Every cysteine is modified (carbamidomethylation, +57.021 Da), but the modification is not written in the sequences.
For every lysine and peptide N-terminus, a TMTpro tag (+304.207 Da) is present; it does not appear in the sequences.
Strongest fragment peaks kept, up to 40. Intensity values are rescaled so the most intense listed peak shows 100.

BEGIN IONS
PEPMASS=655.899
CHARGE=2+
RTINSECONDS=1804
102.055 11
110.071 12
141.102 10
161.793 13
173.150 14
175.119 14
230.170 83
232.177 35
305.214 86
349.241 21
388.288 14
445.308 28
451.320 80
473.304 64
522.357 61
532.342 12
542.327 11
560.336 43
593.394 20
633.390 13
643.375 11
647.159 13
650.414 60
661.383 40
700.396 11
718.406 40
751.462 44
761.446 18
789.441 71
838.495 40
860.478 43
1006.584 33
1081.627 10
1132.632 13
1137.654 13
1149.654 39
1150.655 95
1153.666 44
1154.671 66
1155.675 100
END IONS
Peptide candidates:
  PASTGAAK: 99%
Mods: only the fixed ones; Calculated mass: 1309.7851 Da; Precursor neutral mass: 1309.783 Da; Peptide ends: one end was not made by the enzyme
Marked peaks: 305.21 (cleaved tag), 445.31 (a2), 451.32 (y1), 473.30 (b2), 522.36 (y2), 532.34 (a3), 542.33 (b3-H2O), 560.34 (b3), 593.39 (y3), 633.39 (y4-NH3), 643.38 (b4-H2O), 650.41 (y4), 661.38 (b4), 700.40 (b5-H2O), 718.41 (b5), 751.46 (y5), 761.45 (a6), 789.44 (b6), 838.50 (y6), 860.48 (b7)

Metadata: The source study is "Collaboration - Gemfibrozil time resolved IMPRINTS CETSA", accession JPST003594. This one is from Homo sapiens. Sample details: strain: PC3; fraction: 12. Proteolysis was carried out with trypsin. Instrument: Q Exactive (fragmentation by HCD).